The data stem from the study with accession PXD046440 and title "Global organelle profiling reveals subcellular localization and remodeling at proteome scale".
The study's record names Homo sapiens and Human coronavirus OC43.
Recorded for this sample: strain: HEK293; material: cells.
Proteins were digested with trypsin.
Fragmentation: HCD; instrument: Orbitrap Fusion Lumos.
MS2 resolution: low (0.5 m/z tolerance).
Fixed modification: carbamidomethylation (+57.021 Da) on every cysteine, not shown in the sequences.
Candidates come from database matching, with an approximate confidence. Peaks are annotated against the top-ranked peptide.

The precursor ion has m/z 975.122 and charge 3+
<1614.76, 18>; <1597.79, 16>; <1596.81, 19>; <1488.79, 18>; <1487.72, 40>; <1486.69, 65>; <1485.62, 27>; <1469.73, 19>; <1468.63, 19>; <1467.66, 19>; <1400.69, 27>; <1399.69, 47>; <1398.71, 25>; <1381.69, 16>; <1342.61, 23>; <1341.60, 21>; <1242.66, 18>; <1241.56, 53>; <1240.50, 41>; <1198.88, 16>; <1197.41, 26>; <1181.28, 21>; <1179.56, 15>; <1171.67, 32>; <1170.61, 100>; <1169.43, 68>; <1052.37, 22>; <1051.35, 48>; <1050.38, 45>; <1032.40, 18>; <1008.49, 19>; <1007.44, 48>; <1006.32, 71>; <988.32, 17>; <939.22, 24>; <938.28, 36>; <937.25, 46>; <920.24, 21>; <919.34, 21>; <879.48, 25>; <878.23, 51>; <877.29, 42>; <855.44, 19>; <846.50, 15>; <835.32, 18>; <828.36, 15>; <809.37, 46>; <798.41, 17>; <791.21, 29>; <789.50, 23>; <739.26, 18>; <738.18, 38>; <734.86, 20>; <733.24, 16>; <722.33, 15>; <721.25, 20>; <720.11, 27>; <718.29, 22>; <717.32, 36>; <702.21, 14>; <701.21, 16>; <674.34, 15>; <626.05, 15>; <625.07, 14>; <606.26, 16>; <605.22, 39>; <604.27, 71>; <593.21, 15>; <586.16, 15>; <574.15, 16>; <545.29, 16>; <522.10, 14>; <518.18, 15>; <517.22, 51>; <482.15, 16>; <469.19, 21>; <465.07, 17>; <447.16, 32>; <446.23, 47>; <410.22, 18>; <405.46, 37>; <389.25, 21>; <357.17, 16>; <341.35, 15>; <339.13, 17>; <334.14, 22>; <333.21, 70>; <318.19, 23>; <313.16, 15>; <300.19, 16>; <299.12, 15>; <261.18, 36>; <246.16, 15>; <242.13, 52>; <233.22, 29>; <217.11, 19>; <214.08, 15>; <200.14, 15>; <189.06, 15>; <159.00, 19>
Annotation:
y3 +GEK	333.21
y4 +L	446.23
y5 +A	517.22
y6 +S	604.27
y7 +L	717.32
y8 +C	877.29
y9 +E	1006.32
y10 +Y	1169.43
y11 +A	1240.50
y12 +T	1341.60
y13 +G	1398.71
y14 +S	1485.62
b2 +SE	217.11
b3 +T	318.19
b4 +M[Oxidation]	465.07
b5 +C	625.07
b6 +L	738.18
b7 +A	809.37
b8 +Q	937.25
b9 +L	1050.38
b10 +F	1197.41
b16(2+)	878.23
y15-18(2+)	798.41
b7-18	791.21
b8-18	919.34
b8-17	920.24
b9-18	1032.40
a2	189.06
y5+i	518.18
y7+i	718.29
b6+i	739.26
b8+i	938.28
y9+i	1007.44
Sequences that fit:
* SETM[Oxidation]CLAQLFLQSGTAYECLSALGEK	99%
Chemical formula: C124H199N31O44S3
Calculated monoisotopic mass: 2922.3449 Da
Share of listed intensity explained: 42%
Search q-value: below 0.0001
Precursor neutral mass: 2922.344 Da